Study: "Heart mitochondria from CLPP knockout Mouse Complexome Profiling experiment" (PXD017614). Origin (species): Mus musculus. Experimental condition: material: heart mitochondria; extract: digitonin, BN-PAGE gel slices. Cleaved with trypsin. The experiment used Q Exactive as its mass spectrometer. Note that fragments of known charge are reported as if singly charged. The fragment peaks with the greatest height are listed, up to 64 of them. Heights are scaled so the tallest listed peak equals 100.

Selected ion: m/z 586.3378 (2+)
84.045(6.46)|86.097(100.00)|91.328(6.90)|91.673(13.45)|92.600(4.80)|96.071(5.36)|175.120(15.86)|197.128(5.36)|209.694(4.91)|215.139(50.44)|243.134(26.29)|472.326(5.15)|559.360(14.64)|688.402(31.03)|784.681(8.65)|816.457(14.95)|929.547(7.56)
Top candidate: ELLQESALIR 0.99
Chemical formula: C51H90N14O17; Intensity explained: 85%; From protein: Heat shock protein 75 kDa, mitochondrial (Trap1, Q9CQN1); Position in protein: 405-414; Protein's organism: Mus musculus; Neutral mass: 1170.661 Da; Order taken from the database: E1-L2, A7-I9
What each peak is:
- 175.120: y_1
- 472.326: y_4
- 559.360: y_5
- 688.402: y_6
- 816.457: y_7
- 929.547: y_8
- 243.134: b_2
- 215.139: a_2
- 84.045: imm. E-H2O
- 86.097: imm. L/I